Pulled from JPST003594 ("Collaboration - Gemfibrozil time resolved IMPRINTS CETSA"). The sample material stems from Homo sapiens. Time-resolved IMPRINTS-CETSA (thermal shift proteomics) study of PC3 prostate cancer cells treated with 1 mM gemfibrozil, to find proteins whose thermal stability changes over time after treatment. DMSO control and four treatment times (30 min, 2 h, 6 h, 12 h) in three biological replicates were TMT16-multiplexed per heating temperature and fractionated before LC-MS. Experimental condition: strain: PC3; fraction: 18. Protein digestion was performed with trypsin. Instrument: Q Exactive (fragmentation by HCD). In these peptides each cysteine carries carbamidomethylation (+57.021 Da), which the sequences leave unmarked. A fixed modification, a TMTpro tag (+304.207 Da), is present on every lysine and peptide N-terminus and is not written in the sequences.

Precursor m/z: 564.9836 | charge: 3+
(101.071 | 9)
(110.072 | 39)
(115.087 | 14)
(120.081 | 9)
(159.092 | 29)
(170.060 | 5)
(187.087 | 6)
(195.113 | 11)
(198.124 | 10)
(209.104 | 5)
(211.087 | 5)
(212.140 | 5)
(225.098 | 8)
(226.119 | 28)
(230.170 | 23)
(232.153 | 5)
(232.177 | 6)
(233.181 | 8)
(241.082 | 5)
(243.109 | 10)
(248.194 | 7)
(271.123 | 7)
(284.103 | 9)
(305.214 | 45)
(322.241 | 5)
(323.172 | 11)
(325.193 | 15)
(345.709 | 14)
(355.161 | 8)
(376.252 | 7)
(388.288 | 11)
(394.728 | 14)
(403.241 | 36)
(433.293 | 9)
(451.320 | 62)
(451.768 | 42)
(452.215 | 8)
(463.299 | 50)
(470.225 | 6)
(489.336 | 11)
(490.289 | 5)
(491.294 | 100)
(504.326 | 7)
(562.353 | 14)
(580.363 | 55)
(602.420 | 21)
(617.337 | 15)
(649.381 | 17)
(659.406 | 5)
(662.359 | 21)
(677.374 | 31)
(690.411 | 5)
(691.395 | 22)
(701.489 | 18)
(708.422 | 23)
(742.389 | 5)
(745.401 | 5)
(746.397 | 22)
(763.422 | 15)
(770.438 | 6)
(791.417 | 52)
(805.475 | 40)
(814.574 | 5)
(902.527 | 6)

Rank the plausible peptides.
WWNPPQEK
Confidence: confident, 99%
Next best: n/a

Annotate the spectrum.
b(1) = 491.294 | y(1) = 451.320 | y(2) = 580.363 | b(3) = 791.417 | a(1) = 463.299 | cleaved tag = 305.214 | y(5)²⁺ = 451.768 | y(4) = 805.475 | y(4)²⁺ = 403.241 | b(2) = 677.374 | imm W = 159.092 | int. PQ = 226.119 | y(3) = 708.422 | y(3)-NH3 = 691.395 | a(2) = 649.381 | a(3) = 763.422 | y(2)-H2O = 562.353 | y(3)-H2O²⁺ = 345.709 | y(4)-NH3²⁺ = 394.728 | int. PPQ = 323.172 | int. PP = 195.113 | int. PQ-CO = 198.124 | imm Q = 101.071 | int. PQE = 355.161 | int. PPQE = 452.215 | y(5) = 902.527 | y(3)-H2O = 690.411

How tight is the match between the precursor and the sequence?
The error is +0.5 ppm relative to the theoretical m/z of 564.9833.

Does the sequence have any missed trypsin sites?
None.

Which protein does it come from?
PALM2-AKAP2 fusion protein (PALM2AKAP2, Q9Y2D5), residues 472 to 479.